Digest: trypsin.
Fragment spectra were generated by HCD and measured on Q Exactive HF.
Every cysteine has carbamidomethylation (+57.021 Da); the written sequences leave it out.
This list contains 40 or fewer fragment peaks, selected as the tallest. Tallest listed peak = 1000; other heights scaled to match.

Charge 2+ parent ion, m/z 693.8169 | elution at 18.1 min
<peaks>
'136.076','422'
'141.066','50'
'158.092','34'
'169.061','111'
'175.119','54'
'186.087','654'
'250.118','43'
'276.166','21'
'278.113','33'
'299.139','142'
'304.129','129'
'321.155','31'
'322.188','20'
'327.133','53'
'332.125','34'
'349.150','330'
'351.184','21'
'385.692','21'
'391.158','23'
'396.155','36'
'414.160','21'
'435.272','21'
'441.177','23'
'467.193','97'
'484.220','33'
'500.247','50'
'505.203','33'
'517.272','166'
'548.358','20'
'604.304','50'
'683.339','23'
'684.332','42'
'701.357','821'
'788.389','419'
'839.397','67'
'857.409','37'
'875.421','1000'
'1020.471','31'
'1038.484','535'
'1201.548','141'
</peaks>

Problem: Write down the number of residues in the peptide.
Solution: Its length is 13 residues.

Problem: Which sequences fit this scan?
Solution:
- ANYYSSPSPGSTR [0.99]

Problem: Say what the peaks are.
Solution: 136.076 imm Y, 158.092 a2, 169.061 b2-NH3, 175.119 y1, 186.087 b2, 250.118 internal NY-CO, 276.166 y2, 278.113 internal NY, 299.139 internal YY-CO, 321.155 a3, 327.133 internal YY, 332.125 b3-NH3, 349.150 b3, 351.184 y7²⁺, 385.692 y8-H2O²⁺, 441.177 internal NYY, 500.247 y5-NH3, 517.272 y5, 604.304 y6, 684.332 y7-NH3, 701.357 y7, 788.389 y8, 857.409 y9-H2O, 875.421 y9, 1020.471 y10-H2O, 1038.484 y10, 1201.548 y11

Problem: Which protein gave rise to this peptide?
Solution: Scavenger receptor cysteine-rich domain-containing protein DMBT1 (A0A8D0MEG9), residues 841 to 853 (shared; other genes: 9).

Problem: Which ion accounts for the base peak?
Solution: It is y9 at m/z 875.421: the last 9 residues (SSPSPGSTR), charge 1+.